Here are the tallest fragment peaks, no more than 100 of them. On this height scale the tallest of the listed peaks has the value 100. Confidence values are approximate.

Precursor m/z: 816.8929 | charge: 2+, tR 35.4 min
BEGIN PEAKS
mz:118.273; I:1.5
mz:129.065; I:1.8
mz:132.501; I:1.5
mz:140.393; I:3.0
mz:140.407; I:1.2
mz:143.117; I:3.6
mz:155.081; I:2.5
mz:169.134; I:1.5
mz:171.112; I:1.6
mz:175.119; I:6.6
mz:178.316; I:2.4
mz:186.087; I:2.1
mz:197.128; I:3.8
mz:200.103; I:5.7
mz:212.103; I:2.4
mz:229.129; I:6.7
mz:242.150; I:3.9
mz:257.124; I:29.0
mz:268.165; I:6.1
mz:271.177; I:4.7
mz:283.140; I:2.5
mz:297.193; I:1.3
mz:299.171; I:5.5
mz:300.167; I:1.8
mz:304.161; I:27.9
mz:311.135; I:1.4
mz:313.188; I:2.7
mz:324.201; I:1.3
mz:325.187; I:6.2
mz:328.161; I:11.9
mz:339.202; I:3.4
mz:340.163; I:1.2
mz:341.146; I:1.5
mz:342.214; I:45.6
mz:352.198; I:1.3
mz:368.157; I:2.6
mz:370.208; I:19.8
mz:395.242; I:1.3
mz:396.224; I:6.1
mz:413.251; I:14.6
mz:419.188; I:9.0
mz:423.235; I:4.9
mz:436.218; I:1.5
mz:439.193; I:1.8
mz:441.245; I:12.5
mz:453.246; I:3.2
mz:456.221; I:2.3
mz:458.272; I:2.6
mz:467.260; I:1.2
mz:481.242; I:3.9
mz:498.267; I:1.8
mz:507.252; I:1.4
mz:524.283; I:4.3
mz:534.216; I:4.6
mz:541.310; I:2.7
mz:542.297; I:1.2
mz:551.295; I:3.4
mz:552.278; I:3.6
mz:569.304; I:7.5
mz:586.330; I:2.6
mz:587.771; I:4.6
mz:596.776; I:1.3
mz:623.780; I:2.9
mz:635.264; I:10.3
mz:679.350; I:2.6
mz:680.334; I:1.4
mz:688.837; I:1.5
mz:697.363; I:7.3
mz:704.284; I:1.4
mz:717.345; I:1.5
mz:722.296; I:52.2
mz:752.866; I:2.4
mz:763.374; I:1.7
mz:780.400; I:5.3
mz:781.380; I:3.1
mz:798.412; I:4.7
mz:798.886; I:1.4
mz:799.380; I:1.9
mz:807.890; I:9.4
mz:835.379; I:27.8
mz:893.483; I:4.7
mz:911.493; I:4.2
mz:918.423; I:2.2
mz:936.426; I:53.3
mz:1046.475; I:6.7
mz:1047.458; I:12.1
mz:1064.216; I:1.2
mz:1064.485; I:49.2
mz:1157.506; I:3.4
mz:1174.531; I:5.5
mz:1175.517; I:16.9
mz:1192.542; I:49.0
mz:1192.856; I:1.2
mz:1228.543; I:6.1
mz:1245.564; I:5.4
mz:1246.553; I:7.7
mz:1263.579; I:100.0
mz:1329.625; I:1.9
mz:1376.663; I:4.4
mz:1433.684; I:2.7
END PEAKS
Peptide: AGAGIAQQTISTDDER (prob. 99%)
Modified residues: none | Molecular formula: C65H109N21O28 | Monoisotopic mass: 1631.7751 Da | Precursor mass error: -2.4 ppm | Share of listed intensity explained: 87% | Residues whose order the peaks leave open: none
Fragment assignments:
y1: 175.119
y2: 304.161
y3: 419.188
y4: 534.216
y5: 635.264
y6: 722.296
y7: 835.379
y8: 936.426
y9: 1064.485
y10: 1192.542
y10++: 596.776
y11: 1263.579
y12: 1376.663
y12++: 688.837
y13: 1433.684
y13++: 717.345
y14++: 752.866
y15++: 781.380
b2: 129.065
b3: 200.103
b4: 257.124
b5: 370.208
b6: 441.245
b7: 569.304
b8: 697.363
b9: 798.412
b10: 911.493
b14: 1329.625
y6-H2O: 704.284
y8-H2O: 918.423
y9-H2O: 1046.475
y9-NH3: 1047.458
y10-H2O: 1174.531
y10-NH3: 1175.517
y10-H2O++: 587.771
y11-H2O: 1245.564
y11-NH3: 1246.553
y11-NH3++: 623.780
b5-H2O: 352.198
b6-H2O: 423.235
b7-H2O: 551.295
b7-NH3: 552.278
b8-H2O: 679.350
b8-NH3: 680.334
b9-H2O: 780.400
b10-H2O: 893.483
a4: 229.129
a5: 342.214
a6: 413.251
a7: 541.310
precursor-H2O++: 807.890
GI-CO internal: 143.117
GI internal: 171.112
GAG internal: 186.087
AGI internal: 242.150
GAGI internal: 299.171
IAQ internal: 313.188
AQQ internal: 328.161

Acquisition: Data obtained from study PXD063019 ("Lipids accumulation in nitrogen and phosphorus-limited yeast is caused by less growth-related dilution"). Organisms in this study: Yarrowia lipolytica and Rhodotorula toruloides. Conditions of this sample: strain: IFO0880; material: cells; method: label-free data-dependent acquisition, Orbitrap Fusion Lumos. The proteins were cleaved with trypsin. The data were collected using HCD fragmentation.